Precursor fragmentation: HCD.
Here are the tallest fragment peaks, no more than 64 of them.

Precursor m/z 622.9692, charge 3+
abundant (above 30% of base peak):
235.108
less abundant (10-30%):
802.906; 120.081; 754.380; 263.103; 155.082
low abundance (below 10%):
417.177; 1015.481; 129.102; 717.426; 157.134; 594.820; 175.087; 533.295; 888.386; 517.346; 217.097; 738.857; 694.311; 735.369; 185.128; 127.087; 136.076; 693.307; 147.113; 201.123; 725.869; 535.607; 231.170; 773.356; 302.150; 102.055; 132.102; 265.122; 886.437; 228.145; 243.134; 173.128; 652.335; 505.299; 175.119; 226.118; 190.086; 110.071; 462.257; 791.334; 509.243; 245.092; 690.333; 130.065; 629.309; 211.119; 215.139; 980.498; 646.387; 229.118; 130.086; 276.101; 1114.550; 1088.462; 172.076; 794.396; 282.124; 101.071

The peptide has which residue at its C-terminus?
Lysine, K.

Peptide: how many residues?
Length: 16 residues.

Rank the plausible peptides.
DFPGFDERADAETLRK
Confidence: 0.99

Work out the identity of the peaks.
147.113 y1 +K
517.346 y4 +TLR
646.387 y5 +E
717.426 y6 +A
594.820 y10++
652.335 y11++ +D
725.869 y12++ +F
754.380 y13++ +G
802.906 y14++ +P
535.607 y14+++
263.103 b2 +DF
417.177 b4 +PG
129.102 y1-H2O
130.086 y1-NH3
794.396 y14-NH3++
245.092 b2-H2O
235.108 a2
127.087 PG-CO internal
155.082 PG internal
215.139 TL internal
228.145 RA internal
302.150 FPG internal
102.055 immonium E
120.081 immonium F